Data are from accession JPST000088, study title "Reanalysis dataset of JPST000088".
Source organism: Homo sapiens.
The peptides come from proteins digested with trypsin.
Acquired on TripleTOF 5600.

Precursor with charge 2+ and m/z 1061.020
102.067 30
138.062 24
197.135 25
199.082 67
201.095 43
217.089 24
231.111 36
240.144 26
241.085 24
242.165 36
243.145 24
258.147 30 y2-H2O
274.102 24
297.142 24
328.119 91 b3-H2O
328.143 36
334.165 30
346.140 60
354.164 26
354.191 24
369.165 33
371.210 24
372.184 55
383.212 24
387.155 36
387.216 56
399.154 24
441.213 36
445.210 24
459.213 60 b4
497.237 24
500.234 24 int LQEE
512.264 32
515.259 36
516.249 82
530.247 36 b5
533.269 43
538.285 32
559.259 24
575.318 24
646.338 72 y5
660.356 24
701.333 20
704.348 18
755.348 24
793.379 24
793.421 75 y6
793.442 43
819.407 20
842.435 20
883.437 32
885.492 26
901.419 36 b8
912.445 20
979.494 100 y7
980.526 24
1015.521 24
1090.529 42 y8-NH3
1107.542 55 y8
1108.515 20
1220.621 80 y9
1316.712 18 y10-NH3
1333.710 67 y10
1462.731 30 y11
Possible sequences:
  DTELAEELLQWFLQEEK 99%
Mods: none
Calculated monoisotopic mass: 2120.0314 Da
Cleavages seen: 9 of 16
Protein match: Clathrin heavy chain 1 (CLTC, Q00610)
Protein positions: 1546-1562
Precursor neutral mass: 2120.025 Da
Residues the ladder does not order: D1-L4, L13-K17